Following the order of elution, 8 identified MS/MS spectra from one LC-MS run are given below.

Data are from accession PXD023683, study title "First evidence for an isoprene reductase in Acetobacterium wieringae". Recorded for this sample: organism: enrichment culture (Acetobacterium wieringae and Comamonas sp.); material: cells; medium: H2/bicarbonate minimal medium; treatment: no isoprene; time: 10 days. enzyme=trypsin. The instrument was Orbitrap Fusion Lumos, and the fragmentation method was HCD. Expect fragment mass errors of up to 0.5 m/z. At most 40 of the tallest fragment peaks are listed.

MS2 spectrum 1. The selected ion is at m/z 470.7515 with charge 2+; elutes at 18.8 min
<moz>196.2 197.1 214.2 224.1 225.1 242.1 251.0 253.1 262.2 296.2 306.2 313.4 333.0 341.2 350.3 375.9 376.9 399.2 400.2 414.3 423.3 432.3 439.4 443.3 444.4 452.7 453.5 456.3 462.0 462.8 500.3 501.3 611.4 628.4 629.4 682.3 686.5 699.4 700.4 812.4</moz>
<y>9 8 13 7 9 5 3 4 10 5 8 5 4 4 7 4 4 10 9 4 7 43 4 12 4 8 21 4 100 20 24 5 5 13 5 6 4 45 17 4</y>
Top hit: QLAQTHSR
How sure: confident, 99%
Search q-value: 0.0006
Annotated peaks: 214.2 (a2) | 224.1 (b2-H2O) | 225.1 (b2-NH3) | 242.1 (b2) | 262.2 (y2) | 296.2 (b3-NH3) | 350.3 (y6++) | 399.2 (y3) | 423.3 (b4-H2O) | 462.0 (p-H2O++) | 500.3 (y4) | 501.3 (y4 M+1) | 611.4 (y5-NH3) | 628.4 (y5) | 629.4 (y5 M+1) | 682.3 (y6-NH3) | 699.4 (y6) | 700.4 (y6 M+1) | 812.4 (y7)

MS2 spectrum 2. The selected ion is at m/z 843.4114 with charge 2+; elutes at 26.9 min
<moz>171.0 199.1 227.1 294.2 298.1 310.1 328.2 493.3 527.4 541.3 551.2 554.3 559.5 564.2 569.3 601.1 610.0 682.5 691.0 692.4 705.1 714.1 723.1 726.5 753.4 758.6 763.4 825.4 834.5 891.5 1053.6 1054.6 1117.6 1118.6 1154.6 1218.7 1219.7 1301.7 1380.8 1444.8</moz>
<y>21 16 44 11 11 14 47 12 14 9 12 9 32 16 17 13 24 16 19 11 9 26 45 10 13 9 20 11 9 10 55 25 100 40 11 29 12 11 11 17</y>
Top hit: GLAPETPEQAQAQAM(ox)K
How sure: confident, 99%
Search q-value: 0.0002
Annotated peaks: 171.0 (b2) | 294.2 (y2) | 493.3 (y4) | 541.3 (a6) | 551.2 (b6-H2O) | 559.5 (y10++) | 564.2 (y5) | 569.3 (b6) | 610.0 (y11++) | 692.4 (y6) | 714.1 (y13-H2O++) | 723.1 (y13++) | 758.6 (y14++) | 763.4 (y7) | 834.5 (p-H2O++) | 891.5 (y8) | 1117.6 (y10) | 1118.6 (y10 M+1) | 1218.7 (y11) | 1219.7 (y11 M+1) | 1444.8 (y13)

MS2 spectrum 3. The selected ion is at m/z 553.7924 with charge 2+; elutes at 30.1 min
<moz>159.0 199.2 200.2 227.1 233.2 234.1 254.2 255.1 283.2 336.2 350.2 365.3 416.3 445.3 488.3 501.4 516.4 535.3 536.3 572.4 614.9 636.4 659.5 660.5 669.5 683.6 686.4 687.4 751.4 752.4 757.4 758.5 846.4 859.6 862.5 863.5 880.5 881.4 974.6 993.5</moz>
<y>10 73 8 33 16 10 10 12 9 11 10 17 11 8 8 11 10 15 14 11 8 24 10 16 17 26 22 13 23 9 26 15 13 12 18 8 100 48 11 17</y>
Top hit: LIEDTGLMSK
How sure: confident, 99%
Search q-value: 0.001
Annotated peaks: 199.2 (a2) | 227.1 (b2) | 365.3 (y3) | 535.3 (y5) | 572.4 (b5) | 636.4 (y6) | 751.4 (y7) | 752.4 (y7 M+1) | 880.5 (y8) | 881.4 (y8 M+1) | 993.5 (y9)

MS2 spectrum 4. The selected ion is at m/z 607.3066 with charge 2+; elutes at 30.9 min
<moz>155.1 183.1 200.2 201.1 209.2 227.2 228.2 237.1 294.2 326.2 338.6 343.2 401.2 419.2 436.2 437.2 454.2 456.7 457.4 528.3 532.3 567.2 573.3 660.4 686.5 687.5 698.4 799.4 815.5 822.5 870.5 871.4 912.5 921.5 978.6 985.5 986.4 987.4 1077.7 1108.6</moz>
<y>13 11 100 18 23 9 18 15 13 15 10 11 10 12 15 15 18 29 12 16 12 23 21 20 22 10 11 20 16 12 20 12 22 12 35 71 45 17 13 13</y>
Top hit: ADDPEIEAVVR
How sure: probable, 90%
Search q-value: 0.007
Annotated peaks: 528.3 (b5) | 573.3 (y5) | 686.5 (y6) | 687.5 (y6 M+1) | 815.5 (y7) | 912.5 (y8)

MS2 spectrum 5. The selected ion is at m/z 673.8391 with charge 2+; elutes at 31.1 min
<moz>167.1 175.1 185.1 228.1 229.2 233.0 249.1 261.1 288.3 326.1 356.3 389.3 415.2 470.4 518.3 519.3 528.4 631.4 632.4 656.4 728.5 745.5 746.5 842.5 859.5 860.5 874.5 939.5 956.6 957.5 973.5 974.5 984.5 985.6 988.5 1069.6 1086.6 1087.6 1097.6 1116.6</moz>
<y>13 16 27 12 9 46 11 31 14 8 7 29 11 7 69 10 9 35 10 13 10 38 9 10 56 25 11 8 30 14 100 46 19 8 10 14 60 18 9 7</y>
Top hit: EMLNNNIETLR
How sure: confident, 99%
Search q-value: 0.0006
Annotated peaks: 175.1 (y1) | 233.0 (a2) | 261.1 (b2) | 288.3 (y2) | 356.3 (b3-H2O) | 389.3 (y3) | 470.4 (b4-H2O) | 518.3 (y4) | 519.3 (y4 M+1) | 631.4 (y5) | 632.4 (y5 M+1) | 728.5 (y6-NH3) | 745.5 (y6) | 746.5 (y6 M+1) | 842.5 (y7-NH3) | 859.5 (y7) | 860.5 (y7 M+1) | 973.5 (y8) | 974.5 (y8 M+1) | 1069.6 (y9-NH3) | 1086.6 (y9) | 1087.6 (y9 M+1)

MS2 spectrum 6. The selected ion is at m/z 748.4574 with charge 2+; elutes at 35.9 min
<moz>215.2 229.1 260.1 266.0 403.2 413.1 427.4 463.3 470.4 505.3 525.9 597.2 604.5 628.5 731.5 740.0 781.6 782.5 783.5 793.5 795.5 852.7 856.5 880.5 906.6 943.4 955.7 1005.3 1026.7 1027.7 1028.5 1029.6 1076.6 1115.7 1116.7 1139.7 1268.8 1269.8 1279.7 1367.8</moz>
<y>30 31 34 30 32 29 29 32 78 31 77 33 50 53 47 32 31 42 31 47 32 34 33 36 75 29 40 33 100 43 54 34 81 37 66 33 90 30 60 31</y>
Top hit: KVEIAVIDGTPLLK
How sure: confident, 99%
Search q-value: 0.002
Annotated peaks: 260.1 (y2) | 463.3 (b9++) | 470.4 (y4 or b4) | 628.5 (y6) | 856.5 (y8) | 955.7 (y9) | 1026.7 (y10) | 1027.7 (y10 M+1) | 1139.7 (y11) | 1268.8 (y12) | 1269.8 (y12 M+1) | 1367.8 (y13)

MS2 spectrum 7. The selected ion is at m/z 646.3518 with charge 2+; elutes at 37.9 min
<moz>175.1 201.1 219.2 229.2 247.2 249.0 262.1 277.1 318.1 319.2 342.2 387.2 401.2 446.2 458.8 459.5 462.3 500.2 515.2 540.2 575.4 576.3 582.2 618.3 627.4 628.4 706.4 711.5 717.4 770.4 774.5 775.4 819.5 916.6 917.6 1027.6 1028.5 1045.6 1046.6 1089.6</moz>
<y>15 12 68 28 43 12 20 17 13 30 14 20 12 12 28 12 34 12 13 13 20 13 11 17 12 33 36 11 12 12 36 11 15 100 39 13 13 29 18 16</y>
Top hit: VFEPLMISEVK
How sure: confident, 99%
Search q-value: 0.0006
Annotated peaks: 219.2 (a2) | 229.2 (y2-NH3 or b2-H2O) | 247.2 (b2) | 458.8 (y8++) | 462.3 (y4) | 575.4 (y5) | 706.4 (y6) | 717.4 (b6) | 819.5 (y7) | 916.6 (y8) | 1027.6 (y9-H2O) | 1028.5 (b9-H2O or y9-NH3) | 1045.6 (y9) | 1046.6 (b9)

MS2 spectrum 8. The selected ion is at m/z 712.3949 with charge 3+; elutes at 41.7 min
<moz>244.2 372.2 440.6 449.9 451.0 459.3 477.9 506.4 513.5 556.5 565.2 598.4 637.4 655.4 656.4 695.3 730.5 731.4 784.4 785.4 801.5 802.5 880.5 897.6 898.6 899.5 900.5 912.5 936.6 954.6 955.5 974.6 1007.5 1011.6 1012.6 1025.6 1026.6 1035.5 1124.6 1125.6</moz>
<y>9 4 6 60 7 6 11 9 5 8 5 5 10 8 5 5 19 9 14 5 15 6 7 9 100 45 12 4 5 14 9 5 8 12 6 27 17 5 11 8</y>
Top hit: AGLDQLDALGAVLPAGTLSGAPK
How sure: confident, 99%
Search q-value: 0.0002
Annotated peaks: 244.2 (y2) | 372.2 (y4) | 449.9 (y10++) | 459.3 (y5) | 477.9 (b10++) | 506.4 (y11++) | 513.5 (b11++) | 598.4 (b6) | 655.4 (y7-H2O) | 695.3 (b7-H2O) | 730.5 (y8) | 731.4 (y8 M+1) | 784.4 (b8) | 785.4 (b8 M+1) | 801.5 (y9) | 802.5 (y9 M+1) | 897.6 (b9) | 898.6 (y10) | 899.5 (y10 M+1) | 936.6 (b10-H2O) | 954.6 (b10) | 955.5 (b10 M+1) | 1007.5 (b11-H2O) | 1011.6 (y11) | 1012.6 (y11 M+1) | 1025.6 (b11) | 1026.6 (b11 M+1) | 1124.6 (b12) | 1125.6 (b12 M+1)